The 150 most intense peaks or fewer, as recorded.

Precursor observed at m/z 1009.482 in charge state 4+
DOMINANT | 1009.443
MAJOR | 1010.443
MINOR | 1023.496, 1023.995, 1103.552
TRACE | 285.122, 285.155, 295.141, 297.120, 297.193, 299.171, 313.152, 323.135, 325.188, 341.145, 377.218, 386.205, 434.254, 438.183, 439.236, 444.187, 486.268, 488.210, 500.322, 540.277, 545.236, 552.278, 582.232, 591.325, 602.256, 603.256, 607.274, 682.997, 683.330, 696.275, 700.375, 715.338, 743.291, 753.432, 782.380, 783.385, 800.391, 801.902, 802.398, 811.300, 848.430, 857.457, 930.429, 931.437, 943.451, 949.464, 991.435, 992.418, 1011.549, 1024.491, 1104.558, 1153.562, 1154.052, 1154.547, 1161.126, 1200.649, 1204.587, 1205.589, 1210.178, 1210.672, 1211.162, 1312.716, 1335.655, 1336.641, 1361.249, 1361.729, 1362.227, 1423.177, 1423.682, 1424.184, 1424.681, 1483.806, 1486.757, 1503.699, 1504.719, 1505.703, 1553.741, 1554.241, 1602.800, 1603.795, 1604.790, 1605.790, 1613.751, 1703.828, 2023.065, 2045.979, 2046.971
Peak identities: 434.254 is y3, 848.430 is y7, 949.464 is y8, 1103.552 is y10, 552.278 is y10^2+, 1204.587 is y11, 1335.655 is y12, 1602.800 is y15, 801.902 is y15^2+, 1703.828 is y16, 2045.979 is y20, 1023.496 is y20^2+, 1153.562 is y22^2+, 1423.177 is y28^2+, 341.145 is b3, 488.210 is b4, 545.236 is b5, 602.256 is b6, 715.338 is b7, 930.429 is b9, 323.135 is b3-18, 313.152 is a3, 285.155 is int. GLN, 325.188 is int. PGGL, 386.205 is int. GLNT, 444.187 is int. PGGMT, 540.277 is int. PGGLNT, 603.256 is int. PYPGGM, 802.398 is y15^2+ iso1, 931.437 is b9 iso1, 1023.995 is y20^2+ iso1, 1024.491 is y20^2+ iso2, 1104.558 is y10 iso1, 1205.589 is y11 iso1, 1423.682 is y28^2+ iso1, 1424.184 is y28^2+ iso2, 1424.681 is y28^2+ iso3, 1603.795 is y15 iso1, 1604.790 is y15 iso2, 1605.790 is y15 iso3, 2046.971 is y20 iso1
Best hit: (pyro)-QTQFGGLNTPYPGGLNTPYPGGMTPGLMTPGTGELDMRK
Confidence: high, 90%
Chemical formula: C177H272N46O56S3
Calculated monoisotopic mass: 4033.9012 Da
Bond coverage: 17 of 38
Organism: Mus musculus
Neutral mass: 4033.899 Da
Residues the ladder does not order: Q1-Q3, N8-T9, P10-Y11, P12-T17, P18-Y19, P20-M23, P25-L27, P30-G31, G33-D36, M37-K39

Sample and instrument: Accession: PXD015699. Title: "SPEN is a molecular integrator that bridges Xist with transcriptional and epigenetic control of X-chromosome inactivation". Sample: Mus musculus. Recorded for this sample: material: nuclear extract; extract: GFP-trap immunoprecipitate. Digestion of the proteins employed trypsin. Recorded with HCD fragmentation (instrument: Q Exactive HF-X).